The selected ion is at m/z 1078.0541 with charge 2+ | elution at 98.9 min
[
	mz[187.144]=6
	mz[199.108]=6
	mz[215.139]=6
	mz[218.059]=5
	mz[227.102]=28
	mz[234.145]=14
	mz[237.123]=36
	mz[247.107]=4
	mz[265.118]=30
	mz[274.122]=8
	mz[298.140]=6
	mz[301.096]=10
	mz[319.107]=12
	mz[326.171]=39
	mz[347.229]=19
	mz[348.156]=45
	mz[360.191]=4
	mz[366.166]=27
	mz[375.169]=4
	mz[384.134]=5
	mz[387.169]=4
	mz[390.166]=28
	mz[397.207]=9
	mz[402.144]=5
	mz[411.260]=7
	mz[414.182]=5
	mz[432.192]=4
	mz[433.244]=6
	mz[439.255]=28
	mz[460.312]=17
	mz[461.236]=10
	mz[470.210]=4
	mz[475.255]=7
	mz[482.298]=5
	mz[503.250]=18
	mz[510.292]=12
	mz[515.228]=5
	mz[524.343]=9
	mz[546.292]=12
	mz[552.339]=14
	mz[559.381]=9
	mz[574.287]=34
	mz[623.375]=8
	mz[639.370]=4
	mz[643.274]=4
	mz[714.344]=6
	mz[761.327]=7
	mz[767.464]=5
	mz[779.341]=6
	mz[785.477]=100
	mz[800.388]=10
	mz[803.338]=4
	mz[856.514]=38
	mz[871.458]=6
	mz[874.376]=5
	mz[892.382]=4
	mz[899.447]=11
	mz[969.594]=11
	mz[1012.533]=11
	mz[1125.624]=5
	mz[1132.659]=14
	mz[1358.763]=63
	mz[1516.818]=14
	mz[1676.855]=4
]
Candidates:
1) TYTLC[Carbamidomethyl]GTPEYLAPEVILSK, 99%
Elemental formula: C98H155N21O31S
Monoisotopic mass: 2154.0919 Da
Precursor error: +0.8 ppm
Order taken from the database: T1-Y2, G6-T7, P8-E9, P13-E14, S18-K19
Peak assignments: int. TL-28 = 187.144; int. TP = 199.108; int. TL = 215.139; int. C[Carbamidomethyl]G = 218.059; int. PE = 227.102; y(2) = 234.145; a(2) = 237.123; b(2)-18 = 247.107; b(2) = 265.118; int. LC[Carbamidomethyl] = 274.122; int. APE = 298.140; int. C[Carbamidomethyl]GT-18 = 301.096; int. C[Carbamidomethyl]GT = 319.107; int. PEV = 326.171; y(3) = 347.229; b(3)-18 = 348.156; b(3) = 366.166; int. TLC[Carbamidomethyl] = 375.169; int. PEY = 390.166; int. APEV = 397.207; int. TLC[Carbamidomethyl]G = 432.192; int. PEVI = 439.255; y(4) = 460.312; b(4)-18 = 461.236; int. PEYL = 503.250; int. PEVIL = 552.339; y(5) = 559.381; int. PEYLA = 574.287; int. PEVILS = 639.370; y(7)-18 = 767.464; b(7)-18 = 779.341; y(7) = 785.477; y(8) = 856.514; y(9) = 969.594; y(10) = 1132.659; y(12) = 1358.763; y(14) = 1516.818; y(15) = 1676.855

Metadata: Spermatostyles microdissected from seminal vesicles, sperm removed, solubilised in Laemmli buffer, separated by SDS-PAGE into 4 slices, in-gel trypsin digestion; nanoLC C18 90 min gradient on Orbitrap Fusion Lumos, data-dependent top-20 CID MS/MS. The protease here was trypsin. Measurements were performed with Orbitrap Fusion Lumos as the instrument.